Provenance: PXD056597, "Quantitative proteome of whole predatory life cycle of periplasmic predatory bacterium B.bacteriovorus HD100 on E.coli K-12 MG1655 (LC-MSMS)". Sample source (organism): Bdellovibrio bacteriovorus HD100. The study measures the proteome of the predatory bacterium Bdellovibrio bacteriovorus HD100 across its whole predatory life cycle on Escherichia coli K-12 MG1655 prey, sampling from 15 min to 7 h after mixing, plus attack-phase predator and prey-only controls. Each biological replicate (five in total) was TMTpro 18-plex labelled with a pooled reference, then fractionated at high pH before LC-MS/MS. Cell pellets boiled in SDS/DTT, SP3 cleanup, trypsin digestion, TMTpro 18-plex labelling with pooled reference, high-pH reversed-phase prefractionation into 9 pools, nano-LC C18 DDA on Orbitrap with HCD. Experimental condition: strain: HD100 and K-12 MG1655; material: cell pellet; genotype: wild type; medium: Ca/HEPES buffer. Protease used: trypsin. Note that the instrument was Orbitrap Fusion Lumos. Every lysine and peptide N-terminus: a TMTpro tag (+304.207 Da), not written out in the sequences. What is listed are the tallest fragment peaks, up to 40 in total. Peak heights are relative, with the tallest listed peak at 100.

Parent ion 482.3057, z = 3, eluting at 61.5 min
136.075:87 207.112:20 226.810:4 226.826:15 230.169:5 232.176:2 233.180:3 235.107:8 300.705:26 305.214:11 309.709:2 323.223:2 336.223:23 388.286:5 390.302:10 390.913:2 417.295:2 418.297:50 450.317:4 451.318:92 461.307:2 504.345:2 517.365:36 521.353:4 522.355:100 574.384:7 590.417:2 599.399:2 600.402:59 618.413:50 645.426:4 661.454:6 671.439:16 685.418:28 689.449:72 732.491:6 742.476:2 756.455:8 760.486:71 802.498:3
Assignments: 522.355 [y2], 451.318 [y1], 136.075 [imm. Y], 689.449 [b4], 760.486 [b5], 600.402 [b3-H2O], 418.297 [b1], 618.413 [b3], 517.365 [b2], 685.418 [y3], 207.112 [int AY-CO], 671.439 [b4-H2O], 305.214 [tag ion], 390.302 [a1], 235.107 [int AY], 756.455 [y4], 732.491 [a5], 661.454 [a4], 504.345 [y2-H2O], 590.417 [a3], 742.476 [b5-H2O]
Rank 1: IVTAAYAK - 99%
Modifications: only the fixed ones
Elemental formula: C55[13C]14H115N11[15N]4O17
Monoisotopic mass: 1443.8946 Da
Mass error: +0.4 ppm
Matched intensity: 86%
Bond coverage: 7 of 7
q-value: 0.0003
From protein: Putative pilus assembly transmembrane protein (PilQ, Q6MRH2)
Protein positions: 76-83